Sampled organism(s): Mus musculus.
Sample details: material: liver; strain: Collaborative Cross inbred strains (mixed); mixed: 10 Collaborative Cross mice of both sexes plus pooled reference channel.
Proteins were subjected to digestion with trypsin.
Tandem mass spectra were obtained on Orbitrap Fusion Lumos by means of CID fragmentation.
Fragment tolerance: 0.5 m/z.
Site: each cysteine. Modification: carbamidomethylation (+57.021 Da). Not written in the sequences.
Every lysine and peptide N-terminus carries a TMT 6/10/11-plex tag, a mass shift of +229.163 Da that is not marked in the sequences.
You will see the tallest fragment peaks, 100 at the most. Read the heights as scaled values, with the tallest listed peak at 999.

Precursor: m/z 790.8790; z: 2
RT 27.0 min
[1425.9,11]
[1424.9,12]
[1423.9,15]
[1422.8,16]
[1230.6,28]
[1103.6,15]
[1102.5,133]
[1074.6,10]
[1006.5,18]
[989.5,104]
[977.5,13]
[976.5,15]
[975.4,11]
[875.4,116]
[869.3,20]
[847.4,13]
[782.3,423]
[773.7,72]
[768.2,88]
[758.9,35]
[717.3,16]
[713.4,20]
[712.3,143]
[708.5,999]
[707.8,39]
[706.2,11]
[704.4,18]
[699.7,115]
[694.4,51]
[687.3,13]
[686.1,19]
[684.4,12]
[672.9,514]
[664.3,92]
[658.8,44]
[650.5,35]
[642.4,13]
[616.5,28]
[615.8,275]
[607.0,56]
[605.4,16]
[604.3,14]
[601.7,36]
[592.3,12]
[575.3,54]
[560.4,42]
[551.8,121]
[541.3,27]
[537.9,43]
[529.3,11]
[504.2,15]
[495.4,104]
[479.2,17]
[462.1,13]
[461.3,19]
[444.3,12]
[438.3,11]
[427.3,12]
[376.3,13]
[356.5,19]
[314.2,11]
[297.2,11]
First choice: CNAHYNLQNAF (0.99)
Chemical formula: C66[13C]4H102N19[15N]O20S | Monoisotopic mass: 1579.7405 Da | Error: +1.9 ppm | Matched intensity: 73% | Backbone bonds with an ion: 7 of 10 | Protein match: Spectrin beta chain (Sptbn2, Q68FG2) | Position in protein: 231-241 | Observed mass: 1579.743 Da
Explained peaks: 495.4 [b6²⁺], 551.8 [b7²⁺], 615.8 [b8²⁺], 664.3 [b9-NH3²⁺ or b9-H2O²⁺], 672.9 [b9²⁺], 694.4 [b4-H2O], 708.5 [b10²⁺], 712.3 [b4], 713.4 [b4 M+1], 782.3 [p-H2O²⁺], 875.4 [b5], 989.5 [b6], 1102.5 [b7], 1103.6 [b7 M+1], 1230.6 [b8]